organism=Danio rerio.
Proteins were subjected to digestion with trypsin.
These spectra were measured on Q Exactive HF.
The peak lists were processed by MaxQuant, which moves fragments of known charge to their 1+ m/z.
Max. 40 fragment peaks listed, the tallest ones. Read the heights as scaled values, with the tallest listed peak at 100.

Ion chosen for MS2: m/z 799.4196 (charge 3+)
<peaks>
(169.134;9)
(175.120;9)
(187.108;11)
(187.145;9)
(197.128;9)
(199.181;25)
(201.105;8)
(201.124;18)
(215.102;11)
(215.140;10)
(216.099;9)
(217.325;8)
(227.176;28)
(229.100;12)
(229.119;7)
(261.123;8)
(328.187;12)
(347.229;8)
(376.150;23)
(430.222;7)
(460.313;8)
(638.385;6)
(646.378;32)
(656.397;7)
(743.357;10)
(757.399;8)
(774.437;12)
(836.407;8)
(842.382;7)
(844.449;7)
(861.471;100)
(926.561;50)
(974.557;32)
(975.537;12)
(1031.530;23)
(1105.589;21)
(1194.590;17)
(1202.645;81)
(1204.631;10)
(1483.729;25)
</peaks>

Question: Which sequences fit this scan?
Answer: LLITTNPYDYPMISQGEITVK
Confidence in the match: very high, 99%

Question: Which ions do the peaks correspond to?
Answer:
* 187.145 = int. IT-CO
* 197.128 = int. IT-H2O
* 199.181 = a2+
* 201.105 = int. PM-CO
* 201.124 = int. IS
* 215.140 = int. IT
* 216.099 = int. TN
* 227.176 = b2+
* 229.100 = int. PM
* 261.123 = int. PY
* 347.229 = y3+
* 376.150 = int. PYD
* 460.313 = y4+
* 638.385 = b6-H2O+
* 646.378 = y6+
* 656.397 = b6+
* 757.399 = y7-NH3+
* 774.437 = y7+
* 844.449 = y8-NH3+
* 861.471 = y8+
* 974.557 = y9+
* 1031.530 = b9+
* 1105.589 = y10+
* 1194.590 = b10+
* 1202.645 = y11+